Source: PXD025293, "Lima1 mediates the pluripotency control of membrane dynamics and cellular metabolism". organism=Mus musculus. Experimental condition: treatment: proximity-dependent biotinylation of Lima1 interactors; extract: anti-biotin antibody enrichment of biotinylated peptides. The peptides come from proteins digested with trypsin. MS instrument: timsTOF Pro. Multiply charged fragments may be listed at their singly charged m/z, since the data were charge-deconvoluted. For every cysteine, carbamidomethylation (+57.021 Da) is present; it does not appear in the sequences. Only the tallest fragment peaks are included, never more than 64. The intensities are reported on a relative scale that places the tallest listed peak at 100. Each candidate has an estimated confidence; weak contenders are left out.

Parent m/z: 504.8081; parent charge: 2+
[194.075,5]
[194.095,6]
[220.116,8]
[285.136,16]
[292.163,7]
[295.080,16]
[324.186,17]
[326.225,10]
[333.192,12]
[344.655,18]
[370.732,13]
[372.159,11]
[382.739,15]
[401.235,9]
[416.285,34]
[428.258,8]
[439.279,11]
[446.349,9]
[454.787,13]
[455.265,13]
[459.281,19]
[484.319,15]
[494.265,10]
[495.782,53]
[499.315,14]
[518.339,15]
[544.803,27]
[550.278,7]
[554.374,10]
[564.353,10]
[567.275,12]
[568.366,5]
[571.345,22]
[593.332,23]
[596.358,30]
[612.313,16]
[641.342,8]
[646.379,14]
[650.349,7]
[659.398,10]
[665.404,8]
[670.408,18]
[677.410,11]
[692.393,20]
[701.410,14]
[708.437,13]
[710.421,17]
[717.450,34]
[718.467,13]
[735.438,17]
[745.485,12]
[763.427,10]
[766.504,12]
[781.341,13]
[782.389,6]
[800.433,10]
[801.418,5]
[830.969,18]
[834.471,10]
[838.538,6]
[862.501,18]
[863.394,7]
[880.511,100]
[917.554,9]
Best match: KYSLTVAVK (98%)
Elemental formula: C47H81N11O13
Calculated mass: 1007.6015 Da
Backbone bonds with an ion: 6 of 8
Observed mass: 1007.602 Da
Stretches of unproven order: S3-T5
Matched peaks: 292.163 b2 | 401.235 internal SLTV | 416.285 y4 | 499.315 y5-H2O | 593.332 b5 | 692.393 b6 | 717.450 y7 | 735.438 a7 | 763.427 b7 | 862.501 b8 | 880.511 y8